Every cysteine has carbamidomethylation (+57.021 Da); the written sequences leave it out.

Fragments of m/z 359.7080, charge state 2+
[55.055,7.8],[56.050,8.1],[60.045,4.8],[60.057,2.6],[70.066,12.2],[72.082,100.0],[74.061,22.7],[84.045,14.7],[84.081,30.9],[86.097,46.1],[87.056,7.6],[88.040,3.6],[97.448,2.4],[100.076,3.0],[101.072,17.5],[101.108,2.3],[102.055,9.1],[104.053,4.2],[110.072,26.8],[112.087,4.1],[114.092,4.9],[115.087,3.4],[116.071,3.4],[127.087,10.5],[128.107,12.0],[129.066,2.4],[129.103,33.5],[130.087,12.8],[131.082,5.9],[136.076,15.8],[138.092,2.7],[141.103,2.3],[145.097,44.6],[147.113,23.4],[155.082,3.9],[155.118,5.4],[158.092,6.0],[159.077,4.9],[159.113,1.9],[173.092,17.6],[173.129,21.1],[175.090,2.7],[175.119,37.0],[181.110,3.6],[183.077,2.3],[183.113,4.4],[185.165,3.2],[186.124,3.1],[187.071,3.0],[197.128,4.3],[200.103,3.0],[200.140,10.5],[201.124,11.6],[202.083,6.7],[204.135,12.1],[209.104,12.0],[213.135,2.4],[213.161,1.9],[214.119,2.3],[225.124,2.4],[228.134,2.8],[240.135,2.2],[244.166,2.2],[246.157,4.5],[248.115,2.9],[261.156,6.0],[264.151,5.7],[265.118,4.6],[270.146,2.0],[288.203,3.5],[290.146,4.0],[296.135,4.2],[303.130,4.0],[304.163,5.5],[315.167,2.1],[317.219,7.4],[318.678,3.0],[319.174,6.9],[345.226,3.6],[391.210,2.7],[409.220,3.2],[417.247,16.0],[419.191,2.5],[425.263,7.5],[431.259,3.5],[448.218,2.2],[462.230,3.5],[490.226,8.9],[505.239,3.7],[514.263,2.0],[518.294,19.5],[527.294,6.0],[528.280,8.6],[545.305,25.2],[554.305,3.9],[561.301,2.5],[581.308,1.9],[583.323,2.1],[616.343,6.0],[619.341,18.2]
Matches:
1. VTSNLGK, 99%
Modifications: none; Error: -0.9 ppm; Intensity explained: 43%; Protein match: Dematin (Dmtn, Q9WV69); Position in protein: 244-250; Stretches of unproven order: none
Matched peaks: immonium S 60.05; immonium V 72.08; immonium T 74.06; immonium K-NH3 84.08; immonium L/I 86.10; immonium N 87.06; immonium K 101.11; y1-H2O 129.10; y1-NH3 130.09; y1 147.11; a2 173.13; b2-H2O 183.11; y2-H2O 186.12; b2 201.12; y2 204.14; b3-H2O 270.15; TSN internal 303.13; SNL internal 315.17; y3 317.22; y4 431.26; y5 518.29; y6 619.34

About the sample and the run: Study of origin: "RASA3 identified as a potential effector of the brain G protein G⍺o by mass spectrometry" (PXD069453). This one is from Mus musculus. Experimental condition: material: whole brain lysate immunoprecipitate; treatment: anti-Gαo IP, GDP; dose: 100 µM nucleotide; extract: gel plug in-gel tryptic digest. Cleaved with trypsin. Mass spectrometer Q Exactive Plus, fragmentation HCD.